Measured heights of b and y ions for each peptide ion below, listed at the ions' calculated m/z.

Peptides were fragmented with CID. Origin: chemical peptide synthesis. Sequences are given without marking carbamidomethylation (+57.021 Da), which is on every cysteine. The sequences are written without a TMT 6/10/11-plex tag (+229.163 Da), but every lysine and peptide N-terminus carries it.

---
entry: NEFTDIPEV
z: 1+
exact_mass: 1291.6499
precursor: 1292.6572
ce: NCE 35
Mz: [473.256, 620.324, 721.372, 836.399, 949.451, 1046.536, 1175.578]
abundance: [3, 4, 4, 100, 99, 2, 10]
assignment: ["b2", "b3", "b4", "b5", "y8", "b7", "b8"]

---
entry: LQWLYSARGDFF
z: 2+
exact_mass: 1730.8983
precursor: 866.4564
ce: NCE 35
Mz: [343.254, 428.182, 471.313, 538.264, 624.359, 631.304, 641.304, 652.869, 657.392, 695.333, 710.383, 712.341, 770.476, 783.917, 799.373, 933.540, 962.437, 1020.572, 1075.521, 1091.609, 1247.710, 1261.600, 1389.659]
abundance: [34, 3, 57, 4, 4, 1, 16, 3, 62, 8, 10, 17, 100, 3, 47, 68, 78, 27, 65, 17, 3, 61, 58]
assignment: ["b1", "y3", "b2", "y9(2+)", "b8(2+)", "y10(2+)", "y5", "b9(2+)", "b3", "y11(2+)", "b10(2+)", "y6", "b4", "b11(2+)", "y7", "b5", "y8", "b6", "y9", "b7", "b8", "y10", "y11"]

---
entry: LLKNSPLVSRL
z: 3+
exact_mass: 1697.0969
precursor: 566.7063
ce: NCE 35
Mz: [343.254, 375.235, 407.302, 456.338, 464.323, 474.303, 507.839, 587.388, 612.908, 621.890, 662.442, 678.432, 684.440, 705.958, 771.472, 885.515]
abundance: [9, 2, 14, 5, 7, 3, 43, 2, 34, 10, 22, 18, 22, 18, 100, 6]
assignment: ["b1", "y3", "b3(2+)", "b2", "b4(2+)", "y4", "b5(2+)", "y5", "b7(2+)", "y9(2+)", "b8(2+)", "y10(2+)", "y6", "b9(2+)", "y7", "y8"]

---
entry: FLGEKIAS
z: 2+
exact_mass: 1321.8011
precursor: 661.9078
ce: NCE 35
Mz: [377.239, 490.323, 517.326, 547.344, 573.868, 609.387, 647.429, 676.387, 776.472, 833.493, 946.577]
abundance: [20, 14, 24, 6, 39, 100, 13, 12, 3, 21, 19]
assignment: ["b1", "b2", "b5(2+)", "b3", "b6(2+)", "b7(2+)", "y4", "b4", "y5", "y6", "y7"]

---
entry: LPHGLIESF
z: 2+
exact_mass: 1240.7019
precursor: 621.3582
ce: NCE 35
Mz: [253.118, 317.697, 343.254, 374.239, 382.161, 430.781, 440.307, 495.245, 538.819, 577.366, 634.387, 665.350, 747.471, 860.556, 899.462, 989.598]
abundance: [4, 36, 9, 56, 2, 45, 3, 100, 54, 22, 5, 2, 24, 19, 6, 4]
assignment: ["y2", "b4(2+)", "b1", "b5(2+)", "y3", "b6(2+)", "b2", "y4", "b8(2+)", "b3", "b4", "y6", "b5", "b6", "y8", "b7"]

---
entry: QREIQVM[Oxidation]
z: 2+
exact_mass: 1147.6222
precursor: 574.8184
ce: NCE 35
Mz: [442.761, 492.295, 514.330, 884.515, 983.584]
abundance: [50, 100, 8, 17, 17]
assignment: ["b5(2+)", "b6(2+)", "b2", "b5", "b6"]

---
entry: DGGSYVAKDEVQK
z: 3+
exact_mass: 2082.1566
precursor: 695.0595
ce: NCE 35
Mz: [345.197, 376.276, 402.219, 459.240, 504.334, 546.272, 602.869, 603.403, 618.853, 638.387, 676.367, 687.922, 709.335, 732.445, 740.888, 769.453, 790.422, 808.404, 812.969, 841.480, 847.472, 854.451, 869.991, 879.441, 1204.730, 1236.699, 1275.767, 1351.726]
abundance: [11, 19, 3, 3, 17, 5, 12, 25, 16, 25, 100, 3, 8, 37, 41, 7, 28, 10, 4, 8, 16, 26, 26, 5, 2, 3, 2, 2]
assignment: ["b1", "y1", "b2", "b3", "y2", "b4", "y6(2+)", "y3", "b8(2+)", "y7(2+)", "b9(2+)", "y8(2+)", "b5", "y4", "b10(2+)", "y9(2+)", "b11(2+)", "b6", "y10(2+)", "y11(2+)", "y5", "b12(2+)", "y12(2+)", "b7", "y6", "b8", "y7", "b9"]

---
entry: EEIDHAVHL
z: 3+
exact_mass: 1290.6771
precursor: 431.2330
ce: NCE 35
Mz: [132.102, 269.161, 288.666, 346.180, 359.213, 368.229, 402.722, 427.216, 439.266, 462.735, 467.243, 488.255, 512.269, 576.325, 580.799, 601.339, 691.352, 716.366, 924.462, 1023.531]
abundance: [5, 9, 34, 9, 4, 9, 25, 2, 8, 40, 3, 25, 40, 9, 100, 10, 4, 29, 2, 8]
assignment: ["y1", "y2", "y5(2+)", "y6(2+)", "b1", "y3", "y7(2+)", "b5(2+)", "y4", "b6(2+)", "y8(2+)", "b2", "b7(2+)", "y5", "b8(2+)", "b3", "y6", "b4", "b6", "b7"]

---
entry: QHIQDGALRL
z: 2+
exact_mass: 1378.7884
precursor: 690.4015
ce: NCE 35
Mz: [288.203, 358.229, 386.719, 401.287, 426.232, 454.743, 472.324, 490.262, 495.288, 511.791, 529.346, 546.804, 608.372, 624.854, 644.373, 736.430, 772.431, 851.457, 885.515, 908.479, 979.516, 1022.574, 1092.600]
abundance: [1, 16, 13, 1, 1, 11, 2, 13, 16, 3, 100, 3, 14, 72, 5, 7, 11, 93, 10, 2, 6, 22, 3]
assignment: ["y2", "b1", "y7(2+)", "y3", "b5(2+)", "b6(2+)", "y4", "b7(2+)", "b2", "y9(2+)", "y5", "b8(2+)", "b3", "b9(2+)", "y6", "b4", "y7", "b5", "y8", "b6", "b7", "y9", "b8"]

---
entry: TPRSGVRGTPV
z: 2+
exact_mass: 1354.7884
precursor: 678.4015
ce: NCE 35
Mz: [215.139, 331.218, 492.301, 513.296, 520.812, 529.309, 571.336, 584.372, 619.862, 671.404, 685.399, 772.431, 827.494, 983.595, 1025.585]
abundance: [11, 23, 46, 23, 6, 3, 23, 11, 100, 9, 6, 20, 6, 6, 11]
assignment: ["y2", "b1", "b7(2+)", "y10(2+)", "b8(2+)", "y5", "b9(2+)", "b3", "b10(2+)", "b4", "y7", "y8", "b6", "b7", "y10"]